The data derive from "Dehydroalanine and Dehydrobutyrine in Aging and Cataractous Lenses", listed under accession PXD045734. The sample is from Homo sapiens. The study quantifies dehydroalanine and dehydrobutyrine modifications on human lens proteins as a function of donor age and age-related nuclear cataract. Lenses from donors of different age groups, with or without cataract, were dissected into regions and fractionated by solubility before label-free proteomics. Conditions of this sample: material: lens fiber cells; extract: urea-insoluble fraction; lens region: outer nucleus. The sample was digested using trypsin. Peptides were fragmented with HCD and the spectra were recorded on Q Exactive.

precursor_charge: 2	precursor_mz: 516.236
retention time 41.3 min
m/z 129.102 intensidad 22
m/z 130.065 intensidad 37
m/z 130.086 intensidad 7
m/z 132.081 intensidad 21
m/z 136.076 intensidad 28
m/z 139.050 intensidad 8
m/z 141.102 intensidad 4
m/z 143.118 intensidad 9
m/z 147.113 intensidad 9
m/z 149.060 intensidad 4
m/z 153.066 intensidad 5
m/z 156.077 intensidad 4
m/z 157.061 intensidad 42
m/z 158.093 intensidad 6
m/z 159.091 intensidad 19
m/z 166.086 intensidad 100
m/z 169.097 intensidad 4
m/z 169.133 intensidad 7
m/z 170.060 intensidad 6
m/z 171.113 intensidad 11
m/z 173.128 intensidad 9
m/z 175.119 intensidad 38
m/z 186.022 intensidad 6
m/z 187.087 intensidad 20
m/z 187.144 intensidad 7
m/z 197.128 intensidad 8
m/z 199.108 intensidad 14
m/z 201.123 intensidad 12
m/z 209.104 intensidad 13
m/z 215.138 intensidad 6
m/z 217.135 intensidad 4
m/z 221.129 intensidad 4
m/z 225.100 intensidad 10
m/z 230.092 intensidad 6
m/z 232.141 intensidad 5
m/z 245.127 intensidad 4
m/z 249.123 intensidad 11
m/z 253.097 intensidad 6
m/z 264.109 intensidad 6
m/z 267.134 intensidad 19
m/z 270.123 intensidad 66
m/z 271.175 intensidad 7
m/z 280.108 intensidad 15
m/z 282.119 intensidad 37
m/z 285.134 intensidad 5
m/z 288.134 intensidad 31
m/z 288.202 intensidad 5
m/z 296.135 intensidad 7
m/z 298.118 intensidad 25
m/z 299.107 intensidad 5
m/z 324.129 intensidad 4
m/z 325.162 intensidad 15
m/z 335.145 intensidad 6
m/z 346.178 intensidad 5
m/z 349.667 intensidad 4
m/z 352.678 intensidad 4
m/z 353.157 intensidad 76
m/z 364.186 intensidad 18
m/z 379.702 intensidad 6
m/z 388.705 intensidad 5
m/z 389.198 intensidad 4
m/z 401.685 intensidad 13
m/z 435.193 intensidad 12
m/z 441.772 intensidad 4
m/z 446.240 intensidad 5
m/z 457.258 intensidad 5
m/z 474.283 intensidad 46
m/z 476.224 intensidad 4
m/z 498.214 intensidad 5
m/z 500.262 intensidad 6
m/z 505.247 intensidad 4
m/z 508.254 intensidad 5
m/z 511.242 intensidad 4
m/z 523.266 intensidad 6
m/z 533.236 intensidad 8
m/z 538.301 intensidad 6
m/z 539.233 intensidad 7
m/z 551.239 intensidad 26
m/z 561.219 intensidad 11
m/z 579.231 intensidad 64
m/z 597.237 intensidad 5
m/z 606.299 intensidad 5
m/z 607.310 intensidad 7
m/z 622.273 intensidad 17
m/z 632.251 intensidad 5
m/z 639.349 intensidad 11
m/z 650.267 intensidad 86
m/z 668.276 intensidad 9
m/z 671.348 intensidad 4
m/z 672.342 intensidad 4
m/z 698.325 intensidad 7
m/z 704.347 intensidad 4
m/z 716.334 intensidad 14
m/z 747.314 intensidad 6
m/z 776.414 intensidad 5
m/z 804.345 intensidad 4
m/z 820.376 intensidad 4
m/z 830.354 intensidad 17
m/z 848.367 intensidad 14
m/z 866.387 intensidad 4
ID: EWGSHAPTF
Conf.: 99%
PTMs: none
Theoretical neutral mass: 1030.4508 Da
Matched intensity: 41%
Bond coverage: 5 of 8
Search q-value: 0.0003
Protein match: Beta-crystallin A4 (CRYBA4, P53673)
Position in protein: 178-186
Protein's organism: Homo sapiens
Termini: one end was not made by the enzyme
Interpreted peaks: {"166.086": "y1", "267.134": "y2", "364.186": "y3", "716.334": "y7", "597.237": "b5", "668.276": "b6", "866.387": "b8", "249.123": "y2-H2O", "346.178": "y3-H2O", "698.325": "y7-H2O", "349.667": "y7-H2O 2+", "298.118": "b2-H2O", "579.231": "b5-H2O", "650.267": "b6-H2O", "747.314": "b7-H2O", "848.367": "b8-H2O", "288.134": "a2", "264.109": "GSH-H2O internal", "282.119": "GSH internal", "296.135": "SHA internal", "353.157": "GSHA internal", "159.091": "imm(W)"}